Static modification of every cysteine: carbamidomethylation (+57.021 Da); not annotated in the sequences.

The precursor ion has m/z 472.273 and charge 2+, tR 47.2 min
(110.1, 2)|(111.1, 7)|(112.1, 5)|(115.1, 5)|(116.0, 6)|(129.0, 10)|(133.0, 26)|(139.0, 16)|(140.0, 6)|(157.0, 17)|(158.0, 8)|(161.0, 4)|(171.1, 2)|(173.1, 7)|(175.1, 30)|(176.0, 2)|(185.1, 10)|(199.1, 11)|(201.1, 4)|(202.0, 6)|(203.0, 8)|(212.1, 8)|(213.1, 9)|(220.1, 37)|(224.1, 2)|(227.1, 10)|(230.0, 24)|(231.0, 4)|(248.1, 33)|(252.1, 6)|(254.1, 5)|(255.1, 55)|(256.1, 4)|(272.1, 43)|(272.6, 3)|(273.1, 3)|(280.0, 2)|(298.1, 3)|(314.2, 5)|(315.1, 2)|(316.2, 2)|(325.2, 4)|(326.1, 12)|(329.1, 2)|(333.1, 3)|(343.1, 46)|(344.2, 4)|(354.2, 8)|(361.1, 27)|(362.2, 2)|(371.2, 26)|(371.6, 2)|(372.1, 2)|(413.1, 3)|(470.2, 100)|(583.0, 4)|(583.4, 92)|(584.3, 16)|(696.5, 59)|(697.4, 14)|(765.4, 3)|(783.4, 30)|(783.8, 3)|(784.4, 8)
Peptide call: CSLIVVPR
Assignment confidence: 0.99
Modified residues: only the fixed ones
Chemical formula: C41H74N12O11S
Calculated monoisotopic mass: 942.5321 Da
Matched intensity: 75%
Backbone bonds with an ion: 7 of 7
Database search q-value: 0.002
Order not fixed by the main ion series: none
Annotation: 133.0 is a1+, 157.0 is y1-H2O+, 175.1 is y1+, 220.1 is a2+, 230.0 is b2-H2O+, 248.1 is b2+, 254.1 is y2-H2O+, 255.1 is y2-NH3+, 272.1 is y2+, 333.1 is a3+, 343.1 is b3-H2O+, 354.2 is y3-NH3+, 361.1 is b3+, 362.2 is b3+ isotope, 371.2 is y3+, 470.2 is y4+, 583.4 is y5+, 584.3 is y5+ isotope, 696.5 is y6+, 697.4 is y6+ isotope, 765.4 is y7-H2O+, 783.4 is y7+

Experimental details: The peptides result from digestion with trypsin. Dissociation method: HCD. Low-resolution MS/MS; allow 0.5 m/z on fragment masses.